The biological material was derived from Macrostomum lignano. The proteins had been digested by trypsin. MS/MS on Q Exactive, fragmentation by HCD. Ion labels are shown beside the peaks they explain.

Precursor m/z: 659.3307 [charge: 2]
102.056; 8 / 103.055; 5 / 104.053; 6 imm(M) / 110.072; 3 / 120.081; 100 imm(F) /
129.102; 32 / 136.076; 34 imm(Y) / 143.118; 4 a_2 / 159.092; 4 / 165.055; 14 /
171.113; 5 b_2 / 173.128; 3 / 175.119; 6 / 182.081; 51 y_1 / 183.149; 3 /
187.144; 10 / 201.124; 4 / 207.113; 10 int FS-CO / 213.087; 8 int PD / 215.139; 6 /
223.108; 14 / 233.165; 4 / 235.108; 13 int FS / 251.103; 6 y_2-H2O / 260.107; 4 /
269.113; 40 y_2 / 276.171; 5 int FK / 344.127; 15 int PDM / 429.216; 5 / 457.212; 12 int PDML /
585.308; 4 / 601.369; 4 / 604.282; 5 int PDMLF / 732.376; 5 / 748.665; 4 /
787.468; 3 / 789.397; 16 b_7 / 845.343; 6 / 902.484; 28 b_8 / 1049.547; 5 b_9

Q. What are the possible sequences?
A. LGFKPDMLFSY - 0.99

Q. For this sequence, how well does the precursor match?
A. m/z (calc) = 659.3310; error = -0.5 ppm.

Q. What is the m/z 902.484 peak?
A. Identity of m/z 902.484: b_8 - the first 8 residues (LGFKPDML), charge 1+.

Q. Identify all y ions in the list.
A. y1 and y2.